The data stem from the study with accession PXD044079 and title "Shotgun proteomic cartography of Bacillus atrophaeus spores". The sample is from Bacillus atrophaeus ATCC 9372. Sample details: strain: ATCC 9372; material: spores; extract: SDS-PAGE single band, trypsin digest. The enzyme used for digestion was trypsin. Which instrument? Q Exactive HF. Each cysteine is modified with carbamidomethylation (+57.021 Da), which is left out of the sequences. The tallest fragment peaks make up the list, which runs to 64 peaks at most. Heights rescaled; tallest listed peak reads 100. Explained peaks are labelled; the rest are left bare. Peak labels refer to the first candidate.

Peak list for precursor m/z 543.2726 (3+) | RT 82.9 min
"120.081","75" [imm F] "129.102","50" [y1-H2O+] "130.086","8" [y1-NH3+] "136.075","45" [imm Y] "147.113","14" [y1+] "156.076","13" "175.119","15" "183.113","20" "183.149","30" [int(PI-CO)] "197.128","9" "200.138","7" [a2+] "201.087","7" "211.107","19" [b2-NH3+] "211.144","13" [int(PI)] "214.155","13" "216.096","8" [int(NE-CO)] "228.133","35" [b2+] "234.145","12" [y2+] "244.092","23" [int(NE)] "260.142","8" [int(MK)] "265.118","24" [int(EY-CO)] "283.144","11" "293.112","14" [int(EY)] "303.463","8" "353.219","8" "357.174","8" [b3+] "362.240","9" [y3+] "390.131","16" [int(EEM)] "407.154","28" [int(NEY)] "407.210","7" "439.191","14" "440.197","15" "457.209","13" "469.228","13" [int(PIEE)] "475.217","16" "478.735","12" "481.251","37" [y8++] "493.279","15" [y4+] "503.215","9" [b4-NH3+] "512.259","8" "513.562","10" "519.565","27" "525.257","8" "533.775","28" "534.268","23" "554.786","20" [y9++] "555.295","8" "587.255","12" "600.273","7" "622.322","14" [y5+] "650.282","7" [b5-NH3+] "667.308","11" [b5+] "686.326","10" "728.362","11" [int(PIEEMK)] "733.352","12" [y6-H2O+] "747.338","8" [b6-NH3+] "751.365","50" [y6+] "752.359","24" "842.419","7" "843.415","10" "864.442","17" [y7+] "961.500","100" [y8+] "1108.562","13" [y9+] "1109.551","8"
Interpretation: LNEYFPIEEMKSK, 0.99
PTMs: none | Chemical formula: C74H114N16O23S | Precursor error: -0.2 ppm | Backbone bonds with an ion: 11 of 12 | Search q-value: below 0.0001 | Precursor neutral mass: 1626.796 Da | Stretches of unproven order: L1-N2